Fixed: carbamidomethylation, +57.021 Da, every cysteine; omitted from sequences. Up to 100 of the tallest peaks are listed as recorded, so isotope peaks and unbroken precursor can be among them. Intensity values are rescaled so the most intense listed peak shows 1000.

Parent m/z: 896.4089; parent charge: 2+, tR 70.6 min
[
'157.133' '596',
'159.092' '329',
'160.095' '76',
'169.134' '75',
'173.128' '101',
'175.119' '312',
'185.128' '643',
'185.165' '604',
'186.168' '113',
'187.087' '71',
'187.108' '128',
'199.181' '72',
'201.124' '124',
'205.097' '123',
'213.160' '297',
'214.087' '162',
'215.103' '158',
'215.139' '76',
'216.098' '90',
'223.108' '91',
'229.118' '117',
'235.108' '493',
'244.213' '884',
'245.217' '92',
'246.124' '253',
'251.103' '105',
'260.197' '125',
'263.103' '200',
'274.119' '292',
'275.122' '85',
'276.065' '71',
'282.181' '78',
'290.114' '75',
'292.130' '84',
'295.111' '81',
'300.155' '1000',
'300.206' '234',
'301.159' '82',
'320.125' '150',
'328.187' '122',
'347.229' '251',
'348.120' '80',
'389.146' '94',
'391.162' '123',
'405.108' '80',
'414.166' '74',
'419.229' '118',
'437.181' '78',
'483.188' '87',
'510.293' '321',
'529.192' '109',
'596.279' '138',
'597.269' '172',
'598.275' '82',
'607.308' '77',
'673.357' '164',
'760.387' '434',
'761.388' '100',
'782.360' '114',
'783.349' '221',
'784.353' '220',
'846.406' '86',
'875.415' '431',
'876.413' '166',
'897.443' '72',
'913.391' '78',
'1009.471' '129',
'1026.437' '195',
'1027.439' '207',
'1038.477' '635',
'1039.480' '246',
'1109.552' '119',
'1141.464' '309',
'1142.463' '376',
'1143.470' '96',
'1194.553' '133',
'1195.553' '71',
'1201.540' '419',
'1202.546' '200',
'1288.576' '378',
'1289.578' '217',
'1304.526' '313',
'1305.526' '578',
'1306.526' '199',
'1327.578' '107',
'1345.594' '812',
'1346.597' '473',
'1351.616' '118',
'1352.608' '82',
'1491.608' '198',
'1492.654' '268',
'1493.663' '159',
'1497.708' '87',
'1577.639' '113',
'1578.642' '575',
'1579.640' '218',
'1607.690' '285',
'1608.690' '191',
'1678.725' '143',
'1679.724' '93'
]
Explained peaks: 260.197 [y2+ +IK] | 347.229 [y3+ +S] | 510.293 [y4+ +Y] | 673.357 [y5+ +Y] | 760.387 [y6+ +S] | 875.415 [y7+ +D] | 1038.477 [y8+ +Y] | 1201.540 [y9+ +Y] | 1288.576 [y10+ +S] | 1345.594 [y11+ +G] | 1492.654 [y12+ +F] | 1607.690 [y13+ +D] | 1678.725 [y14+ +A] | 185.128 [b2+ +IA] | 300.155 [b3+ +D] | 1327.578 [y11-H2O+] | 157.133 [a2+] | 274.119 [internal-FGS-H2O] | 292.130 [internal-FGS] | 320.125 [internal-DFG] | 391.162 [internal-ADFG] | 414.166 [internal-SYY] | 529.192 [internal-SYYD] | 275.122 [internal-FGS-H2O isotope] | 301.159 [b3+ isotope] | 761.388 [y6+ isotope] | 876.413 [y7+ isotope] | 1039.480 [y8+ isotope] | 1202.546 [y9+ isotope] | 1289.578 [y10+ isotope] | 1346.597 [y11+ isotope] | 1493.663 [y12+ isotope] | 1608.690 [y13+ isotope] | 1679.724 [y14+ isotope]
Best hit: IADFGSYYDSYYSIK
ID confidence: near certain
Mods: none | Chemical formula: C85H114N16O27 | Backbone bonds with an ion: 13 of 14 | Protein match: MPN domain-containing protein (EHI_050500, C4LTS3) | Protein positions: 206-220 | Organism: Entamoeba histolytica

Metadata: Sample from Entamoeba histolytica HM-1:IMSS. Sample conditions: strain: HM-1:IMSS; material: trophozoites; genotype: empty vector (pEhEx-HA mock); treatment: DSP crosslinking; medium: BIS medium; extract: anti-HA co-immunoprecipitation eluate. Peptides were produced with trypsin as the protease. Spectra from Orbitrap Fusion Lumos.